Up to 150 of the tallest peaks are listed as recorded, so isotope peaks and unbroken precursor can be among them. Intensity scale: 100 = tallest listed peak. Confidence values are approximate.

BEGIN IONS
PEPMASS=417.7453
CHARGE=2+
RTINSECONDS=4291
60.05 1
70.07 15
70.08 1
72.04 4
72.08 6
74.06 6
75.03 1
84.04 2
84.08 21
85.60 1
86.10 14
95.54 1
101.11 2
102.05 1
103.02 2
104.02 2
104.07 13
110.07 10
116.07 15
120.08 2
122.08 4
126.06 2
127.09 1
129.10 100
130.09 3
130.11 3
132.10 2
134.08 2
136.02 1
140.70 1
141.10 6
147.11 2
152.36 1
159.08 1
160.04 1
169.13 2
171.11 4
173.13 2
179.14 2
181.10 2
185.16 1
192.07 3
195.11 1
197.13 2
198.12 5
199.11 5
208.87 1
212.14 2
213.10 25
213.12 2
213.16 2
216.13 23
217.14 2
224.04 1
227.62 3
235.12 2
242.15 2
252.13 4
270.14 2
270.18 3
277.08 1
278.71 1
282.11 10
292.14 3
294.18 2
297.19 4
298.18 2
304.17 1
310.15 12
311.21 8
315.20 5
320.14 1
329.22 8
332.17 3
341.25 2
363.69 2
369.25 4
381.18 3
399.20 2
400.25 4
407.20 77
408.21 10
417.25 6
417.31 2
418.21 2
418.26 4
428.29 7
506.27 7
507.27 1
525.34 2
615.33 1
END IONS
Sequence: SKLVPPHG
Certainty: confident
Intensity explained: 50%
Backbone bonds with an ion: 5 of 7
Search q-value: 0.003
Protein match: sulfate adenylyltransferase (DFE_2054, A0A2Z6B005)
Precursor neutral mass: 833.476 Da
Specificity: one end was not made by the enzyme
Annotation: 213.10 = y2; 310.15 = y3; 407.20 = y4; 506.27 = y5; 216.13 = b2; 329.22 = b3; 428.29 = b4; 525.34 = b5; 292.14 = y3-H2O; 198.12 = b2-H2O; 199.11 = b2-NH3; 311.21 = b3-H2O; 60.05 = a1; 169.13 = internal-VP-CO; 185.16 = internal-LV-CO; 195.11 = internal-PP; 197.13 = internal-VP; 213.16 = internal-LV; 235.12 = internal-PH; 294.18 = internal-VPP; 332.17 = internal-PPH; 341.25 = internal-KLV; 70.07 = imm P; 72.08 = imm V; 84.08 = imm K-NH3; 86.10 = imm L/I; 101.11 = imm K; 110.07 = imm H; 217.14 = b2 M+1; 408.21 = y4 M+1

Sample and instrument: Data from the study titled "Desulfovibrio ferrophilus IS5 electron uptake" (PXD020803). Derived from Desulfovibrio ferrophilus. The study looks for proteins that may take part in cathodic electron uptake by the iron-corroding sulfate reducer Desulfovibrio ferrophilus IS5. Whole-cell proteomes were profiled. Whole cells lysed with SDS, trypsin digestion, formic acid quench, C18 spin-column desalting; Acquity M-Class UPLC with Orbitrap Q Exactive HF-X; Byonic database search. Recorded for this sample: strain: IS5; material: whole cells. enzyme=trypsin.